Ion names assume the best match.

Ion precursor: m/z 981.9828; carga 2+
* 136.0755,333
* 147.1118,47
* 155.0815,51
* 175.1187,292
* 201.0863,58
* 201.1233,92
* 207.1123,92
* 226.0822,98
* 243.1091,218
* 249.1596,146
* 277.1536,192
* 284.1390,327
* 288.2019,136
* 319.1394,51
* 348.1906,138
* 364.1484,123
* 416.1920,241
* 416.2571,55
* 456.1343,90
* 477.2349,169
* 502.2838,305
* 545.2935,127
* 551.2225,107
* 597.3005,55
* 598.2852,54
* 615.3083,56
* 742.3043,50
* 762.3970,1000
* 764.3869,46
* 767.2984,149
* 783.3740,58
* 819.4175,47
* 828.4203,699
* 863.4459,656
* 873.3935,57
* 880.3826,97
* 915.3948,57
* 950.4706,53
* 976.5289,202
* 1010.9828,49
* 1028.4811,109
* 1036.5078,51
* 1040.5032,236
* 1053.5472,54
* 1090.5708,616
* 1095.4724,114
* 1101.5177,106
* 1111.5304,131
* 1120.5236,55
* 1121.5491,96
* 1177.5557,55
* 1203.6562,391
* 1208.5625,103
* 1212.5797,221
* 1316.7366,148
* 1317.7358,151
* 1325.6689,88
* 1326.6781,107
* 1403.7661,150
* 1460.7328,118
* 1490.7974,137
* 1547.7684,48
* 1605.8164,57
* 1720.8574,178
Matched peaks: 175.1187 y1 +R, 502.2838 y4 +PMV, 762.3970 y6 +PY, 863.4459 y7 +T, 976.5289 y8 +L, 1090.5708 y9 +N, 1203.6562 y10 +L, 1316.7366 y11 +L, 1403.7661 y12 +S, 1490.7974 y13 +S, 1605.8164 y14 +D, 1720.8574 y15 +D, 243.1091 b2 +NQ, 873.3935 b8, 226.0822 b2-NH3, 456.1343 b4-NH3, 742.3043 b7-H2O, 201.1233 internal SL, 136.0755 imm Y, 1317.7358 y11 M+1
ID: NQDDSSLLNLTPYPMVR
P(correct): 0.99
Other candidates: n/a
Elemental formula: C84H135N23O29S
Share of listed intensity explained: 50%
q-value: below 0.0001
Source protein: Regulator of G-protein signaling 7-binding protein (Rgs7bp, Q8BQP9)
Precursor neutral mass: 1961.951 Da
Residues whose order the peaks leave open: N1-Q2, P12-Y13, P14-V16

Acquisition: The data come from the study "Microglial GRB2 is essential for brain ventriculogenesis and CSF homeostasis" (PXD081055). The sample was sourced from Mus musculus. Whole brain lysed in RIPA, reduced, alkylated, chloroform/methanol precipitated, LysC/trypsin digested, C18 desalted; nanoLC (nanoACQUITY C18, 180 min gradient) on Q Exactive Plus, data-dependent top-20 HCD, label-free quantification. Recorded for this sample: material: whole brain; genotype: wild type (Grb2 fl/fl control). The protease here was trypsin. Acquired on Q Exactive Plus with HCD.